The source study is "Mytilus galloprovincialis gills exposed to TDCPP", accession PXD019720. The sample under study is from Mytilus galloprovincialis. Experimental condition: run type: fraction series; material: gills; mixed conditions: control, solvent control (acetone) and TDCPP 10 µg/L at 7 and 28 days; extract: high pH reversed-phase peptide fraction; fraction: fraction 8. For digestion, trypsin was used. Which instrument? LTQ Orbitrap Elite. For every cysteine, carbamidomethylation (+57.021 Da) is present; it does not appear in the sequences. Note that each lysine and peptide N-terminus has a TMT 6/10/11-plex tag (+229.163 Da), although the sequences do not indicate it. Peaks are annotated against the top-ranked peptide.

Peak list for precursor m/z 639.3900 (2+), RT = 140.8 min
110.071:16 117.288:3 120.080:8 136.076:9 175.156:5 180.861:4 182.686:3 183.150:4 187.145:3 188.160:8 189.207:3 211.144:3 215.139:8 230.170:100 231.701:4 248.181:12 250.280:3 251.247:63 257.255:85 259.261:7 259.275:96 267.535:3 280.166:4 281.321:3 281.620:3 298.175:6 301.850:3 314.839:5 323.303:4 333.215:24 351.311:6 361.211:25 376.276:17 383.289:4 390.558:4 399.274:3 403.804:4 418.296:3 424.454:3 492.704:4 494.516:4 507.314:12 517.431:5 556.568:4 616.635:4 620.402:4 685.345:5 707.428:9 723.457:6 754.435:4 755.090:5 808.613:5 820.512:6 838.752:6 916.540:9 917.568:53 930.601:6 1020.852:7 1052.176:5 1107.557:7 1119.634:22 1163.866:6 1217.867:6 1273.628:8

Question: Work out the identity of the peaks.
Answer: {"376.28": "y_1 +K", "507.31": "y_2 +M", "620.40": "y_3 +I", "707.43": "y_4 +S", "820.51": "y_5 +L", "917.57": "y_6 +P", "361.21": "b_1 +M", "333.22": "a_1", "230.17": "whole tag"}

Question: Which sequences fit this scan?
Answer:
1. MPLSIMK | 99%

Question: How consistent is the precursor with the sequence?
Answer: theoretical_mz=639.3899; error=+0.1 ppm.